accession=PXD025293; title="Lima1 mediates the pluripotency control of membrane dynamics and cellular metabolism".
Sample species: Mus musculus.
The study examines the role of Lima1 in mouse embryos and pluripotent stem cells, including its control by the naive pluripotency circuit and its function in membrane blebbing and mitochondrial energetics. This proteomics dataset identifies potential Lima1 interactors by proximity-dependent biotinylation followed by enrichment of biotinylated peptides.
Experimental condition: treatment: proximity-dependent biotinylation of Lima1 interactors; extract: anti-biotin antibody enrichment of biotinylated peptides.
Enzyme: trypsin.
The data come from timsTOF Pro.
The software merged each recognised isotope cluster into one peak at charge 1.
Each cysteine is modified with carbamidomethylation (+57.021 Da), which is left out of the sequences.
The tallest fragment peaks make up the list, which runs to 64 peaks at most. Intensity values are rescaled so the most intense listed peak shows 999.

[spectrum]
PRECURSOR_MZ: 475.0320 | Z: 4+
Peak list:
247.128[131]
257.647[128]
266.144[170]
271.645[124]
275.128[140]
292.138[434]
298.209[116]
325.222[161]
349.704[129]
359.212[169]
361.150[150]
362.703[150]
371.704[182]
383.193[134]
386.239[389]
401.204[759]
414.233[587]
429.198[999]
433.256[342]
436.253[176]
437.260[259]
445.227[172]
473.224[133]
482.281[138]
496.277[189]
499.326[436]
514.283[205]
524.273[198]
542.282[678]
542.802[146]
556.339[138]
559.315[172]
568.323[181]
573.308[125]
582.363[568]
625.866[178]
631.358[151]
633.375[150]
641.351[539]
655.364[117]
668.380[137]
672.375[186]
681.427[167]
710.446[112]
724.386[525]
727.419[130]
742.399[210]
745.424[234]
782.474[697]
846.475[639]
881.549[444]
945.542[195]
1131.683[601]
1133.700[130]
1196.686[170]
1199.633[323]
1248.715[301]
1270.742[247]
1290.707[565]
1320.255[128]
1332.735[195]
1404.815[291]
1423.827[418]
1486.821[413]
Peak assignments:
ion	m/z
b3	298.209
y4	386.239
y14 3+	496.277
y5	499.326
y6-CH4SO	582.363
y7-CH4SO	681.427
y7-H2O	727.419
y7	745.424
y8-CH4SO	782.474
y8	846.475
y9-CH4SO	881.549
y9	945.542
y11-CH4SO	1131.683
y12	1332.735
y14	1486.821
Putative IDs:
1. ALLLPGHHLVTVM(ox)LS(-h2o)GIK (confidence 40%)
2. something else (confidence 60%)
Observed mass: 1896.099 Da